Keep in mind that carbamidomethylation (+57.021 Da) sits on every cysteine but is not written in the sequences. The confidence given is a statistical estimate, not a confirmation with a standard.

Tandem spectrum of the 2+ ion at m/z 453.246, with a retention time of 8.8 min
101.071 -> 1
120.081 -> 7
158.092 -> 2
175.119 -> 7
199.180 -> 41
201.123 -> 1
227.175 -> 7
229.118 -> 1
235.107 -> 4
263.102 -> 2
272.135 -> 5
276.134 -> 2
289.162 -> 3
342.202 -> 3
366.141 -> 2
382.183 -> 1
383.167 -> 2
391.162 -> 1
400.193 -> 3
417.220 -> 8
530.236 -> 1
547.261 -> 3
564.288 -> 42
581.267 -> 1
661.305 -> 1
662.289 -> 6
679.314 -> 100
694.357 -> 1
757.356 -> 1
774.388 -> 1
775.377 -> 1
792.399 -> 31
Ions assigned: y5 (679.314) | y4 (564.288) | a2 (199.180) | y6 (792.399) | y3 (417.220) | imm(F) (120.081) | y1 (175.119) | b2 (227.175) | y5-NH3 (662.289) | y2-NH3 (272.135) | int DF-CO (235.107) | b3 (342.202) | y2 (289.162) | y3-NH3 (400.193) | y4-NH3 (547.261) | int DF (263.102) | y1-NH3 (158.092) | int FQ (276.134) | y6-NH3 (775.377) | y5-H2O (661.305) | int DFQ (391.162) | int LD (229.118) | imm(Q) (101.071) | int LD-CO (201.123) | y6-H2O (774.388)
Proposed sequence: LLDFQNR (85%); alternatively LIDFQNR (10%)
These differ only by I and L, which have the same mass.
Cleavages seen: 6 of 6
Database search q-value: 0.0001
Neutral mass: 904.477 Da
Order not shown by the fragments: none

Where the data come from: Digestion: trypsin. Source instrument: Orbitrap Fusion Lumos.